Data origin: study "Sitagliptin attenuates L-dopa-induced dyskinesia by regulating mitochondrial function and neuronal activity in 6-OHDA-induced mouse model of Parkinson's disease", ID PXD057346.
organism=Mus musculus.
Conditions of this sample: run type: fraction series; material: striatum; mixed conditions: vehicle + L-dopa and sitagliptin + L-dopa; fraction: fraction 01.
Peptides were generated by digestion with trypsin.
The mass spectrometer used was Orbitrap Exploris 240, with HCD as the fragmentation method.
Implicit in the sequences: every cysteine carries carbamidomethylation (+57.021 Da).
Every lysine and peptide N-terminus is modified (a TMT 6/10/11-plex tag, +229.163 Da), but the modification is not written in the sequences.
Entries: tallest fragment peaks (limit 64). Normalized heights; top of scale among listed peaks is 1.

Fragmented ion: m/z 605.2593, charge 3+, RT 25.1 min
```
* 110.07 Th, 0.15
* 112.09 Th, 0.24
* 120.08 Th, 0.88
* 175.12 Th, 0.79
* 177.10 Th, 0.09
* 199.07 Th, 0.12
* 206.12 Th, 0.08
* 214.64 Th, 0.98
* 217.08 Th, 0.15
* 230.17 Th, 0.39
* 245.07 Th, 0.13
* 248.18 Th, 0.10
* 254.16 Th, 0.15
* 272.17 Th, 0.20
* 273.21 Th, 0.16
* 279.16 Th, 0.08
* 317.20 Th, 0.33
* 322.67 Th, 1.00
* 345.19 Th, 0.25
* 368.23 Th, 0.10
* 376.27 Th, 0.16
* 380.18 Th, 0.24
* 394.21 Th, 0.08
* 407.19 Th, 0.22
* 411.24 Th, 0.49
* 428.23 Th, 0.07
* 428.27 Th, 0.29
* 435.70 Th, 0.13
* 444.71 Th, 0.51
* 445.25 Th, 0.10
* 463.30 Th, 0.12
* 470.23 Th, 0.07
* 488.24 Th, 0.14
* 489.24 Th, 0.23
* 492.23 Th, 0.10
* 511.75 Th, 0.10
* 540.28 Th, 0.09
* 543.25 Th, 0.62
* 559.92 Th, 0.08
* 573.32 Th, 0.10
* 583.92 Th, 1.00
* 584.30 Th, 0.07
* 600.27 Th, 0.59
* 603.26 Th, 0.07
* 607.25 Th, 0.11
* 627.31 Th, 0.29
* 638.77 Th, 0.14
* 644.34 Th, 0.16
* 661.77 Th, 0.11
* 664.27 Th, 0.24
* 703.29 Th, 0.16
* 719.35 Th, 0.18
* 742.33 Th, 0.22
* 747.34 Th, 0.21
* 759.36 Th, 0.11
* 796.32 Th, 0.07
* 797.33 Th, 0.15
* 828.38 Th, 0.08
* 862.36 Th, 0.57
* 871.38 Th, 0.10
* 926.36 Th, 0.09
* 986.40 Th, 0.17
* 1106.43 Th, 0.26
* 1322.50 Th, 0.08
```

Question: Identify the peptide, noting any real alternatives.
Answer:
#1 DM(ox)DGFDEDSEPRR (99%)

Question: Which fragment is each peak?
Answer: 322.67: y5++; 583.92: parent-CH4SO+++; 214.64: y3++; 120.08: Imm-F; 175.12: y1; 543.25: b3-CH4SO; 600.27: b4-CH4SO; 862.36: b6-CH4SO; 444.71: y7++; 411.24: y3-NH3; 230.17: tag ion; 317.20: a1; 428.27: y3; 627.31: y5-NH3; 1106.43: b8-CH4SO; 345.19: b1; 380.18: y6++; 112.09: Imm-R-NH3; 664.27: b4; 742.33: y6-NH3; 747.34: b5-CH4SO; 986.40: y8-NH3; 644.34: y5; 217.08: int SE; 254.16: int PR; 435.70: y7-H2O++; 245.07: int DE; 199.07: int SE-H2O; 607.25: b3; 759.36: y6; 661.77: y11++; 871.38: y7-NH3; 492.23: b2; 540.28: y4-NH3; 926.36: b6; 1322.50: b10-CH4SO; 206.12: y3-NH3++; 279.16: y4++; 428.23: b2-CH4SO; 470.23: int SEPR

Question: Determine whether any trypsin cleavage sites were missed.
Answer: Cleavage was missed after R12, for a total of 1.

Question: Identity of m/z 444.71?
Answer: Assignment for m/z 444.71: y7++, i.e. the last 7 residues (EDSEPRR), charge 2+.

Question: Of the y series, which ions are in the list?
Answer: y1, y3, y4, y5, y6, y7 and y11.

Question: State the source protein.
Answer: 45 kDa calcium-binding protein (Sdf4, Q61112), residues 85 to 97.